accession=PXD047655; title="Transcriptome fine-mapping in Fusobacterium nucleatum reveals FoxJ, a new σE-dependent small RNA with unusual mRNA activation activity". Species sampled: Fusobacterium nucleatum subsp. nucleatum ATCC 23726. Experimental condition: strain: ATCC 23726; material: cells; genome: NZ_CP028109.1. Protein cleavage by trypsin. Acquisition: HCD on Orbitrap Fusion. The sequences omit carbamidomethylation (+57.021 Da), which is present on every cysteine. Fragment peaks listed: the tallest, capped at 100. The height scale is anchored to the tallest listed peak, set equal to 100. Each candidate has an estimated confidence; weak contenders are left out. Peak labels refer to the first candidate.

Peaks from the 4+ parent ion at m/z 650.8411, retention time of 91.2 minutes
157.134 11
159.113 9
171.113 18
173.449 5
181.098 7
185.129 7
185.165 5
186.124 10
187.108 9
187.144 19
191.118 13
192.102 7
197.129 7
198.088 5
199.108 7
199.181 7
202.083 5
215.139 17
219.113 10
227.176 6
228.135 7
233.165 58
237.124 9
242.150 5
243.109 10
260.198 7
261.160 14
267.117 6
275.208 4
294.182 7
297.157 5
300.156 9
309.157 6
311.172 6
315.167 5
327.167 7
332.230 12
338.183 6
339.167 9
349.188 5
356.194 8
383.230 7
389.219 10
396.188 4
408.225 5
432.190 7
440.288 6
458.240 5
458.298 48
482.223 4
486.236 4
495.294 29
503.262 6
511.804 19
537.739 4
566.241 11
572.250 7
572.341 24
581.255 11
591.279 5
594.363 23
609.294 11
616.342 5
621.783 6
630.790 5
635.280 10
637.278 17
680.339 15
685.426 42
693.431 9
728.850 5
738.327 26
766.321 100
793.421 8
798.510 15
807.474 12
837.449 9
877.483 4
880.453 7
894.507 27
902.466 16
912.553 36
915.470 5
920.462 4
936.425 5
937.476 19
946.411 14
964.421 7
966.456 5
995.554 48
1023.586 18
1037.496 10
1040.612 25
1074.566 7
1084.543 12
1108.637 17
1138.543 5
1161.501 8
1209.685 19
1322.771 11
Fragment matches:
- y2, 275.208
- y3, 332.230
- y4, 495.294
- y5, 594.363
- y6, 693.431
- y7, 807.474
- y8, 894.507
- y9, 995.554
- y10, 1108.637
- y11, 1209.685
- y12, 1322.771
- b4, 566.241
- b5, 637.278
- b6, 766.321
- b7^2+, 432.190
- b8, 964.421
- y8-NH3, 877.483
- b8-H2O, 946.411
- b9-H2O^2+, 537.739
- b10-H2O, 1161.501
- b10-H2O^2+, 581.255
- b11-H2O^2+, 630.790
- a2, 267.117
- a6, 738.327
- a8, 936.425
- int QSV-H2O, 297.157
- int PTQ-H2O, 309.157
- int QSV, 315.167
- int PTQ, 327.167
- int YGK, 349.188
Likeliest peptide: MYRDAEPTQSVLTITSNVVYGKK (99%)
Mods: none
Chemical formula: C114H186N30O37S
Calculated monoisotopic mass: 2599.3316 Da
Error: +1.4 ppm
Matched intensity: 37%
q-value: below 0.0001
Source protein: Formate acetyltransferase (pflB, D5RDZ7)
Residues: 582-604
Looks chimeric with: FIQNILNPTLK (2+), giving y2 260.198, b2 261.160, b3 389.219, y4 458.298, b4 503.262, y5 572.341, b5 616.342, y6 685.426, y7 798.510, y8 912.553, y9 1040.612